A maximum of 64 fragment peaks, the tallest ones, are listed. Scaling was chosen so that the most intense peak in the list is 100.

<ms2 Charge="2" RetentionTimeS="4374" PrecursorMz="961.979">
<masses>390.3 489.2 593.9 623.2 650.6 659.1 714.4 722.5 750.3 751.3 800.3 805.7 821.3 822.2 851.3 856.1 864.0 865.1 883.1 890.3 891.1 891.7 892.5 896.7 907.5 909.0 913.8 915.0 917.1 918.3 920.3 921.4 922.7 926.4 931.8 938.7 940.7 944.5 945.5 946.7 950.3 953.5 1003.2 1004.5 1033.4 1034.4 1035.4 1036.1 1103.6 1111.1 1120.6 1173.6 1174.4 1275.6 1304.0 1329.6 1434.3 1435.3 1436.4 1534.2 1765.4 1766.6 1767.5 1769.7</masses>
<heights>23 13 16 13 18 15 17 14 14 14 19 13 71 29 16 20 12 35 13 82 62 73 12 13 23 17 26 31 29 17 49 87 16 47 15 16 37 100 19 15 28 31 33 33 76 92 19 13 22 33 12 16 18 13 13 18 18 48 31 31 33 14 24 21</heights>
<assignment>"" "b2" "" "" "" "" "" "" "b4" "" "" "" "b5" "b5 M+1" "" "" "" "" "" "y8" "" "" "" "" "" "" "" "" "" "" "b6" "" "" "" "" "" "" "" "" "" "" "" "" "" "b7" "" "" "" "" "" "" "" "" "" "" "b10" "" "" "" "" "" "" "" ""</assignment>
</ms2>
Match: (tmt)-C(cam)VC(cam)TAVIPAQSTC(cam)AR
Posterior probability: 99%
Calculated mass: 1921.9375 Da | Intensity explained: 19% | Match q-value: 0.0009 | Neutral mass: 1921.943 Da | Order taken from the database: C1-V2, C3-T4, P8-Q10, S11-R15

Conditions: Species listed for the study: Homo sapiens and Mus musculus. Recorded for this sample: material: hippocampus; tmt channels: Ubqln2 knockout and wild type littermates mixed; method: TMT10-plex SPS-MS3, Orbitrap Fusion; fraction: 6. The peptides come from proteins digested with trypsin. Method used for fragmentation: CID. MS2 resolution: low (0.5 m/z tolerance).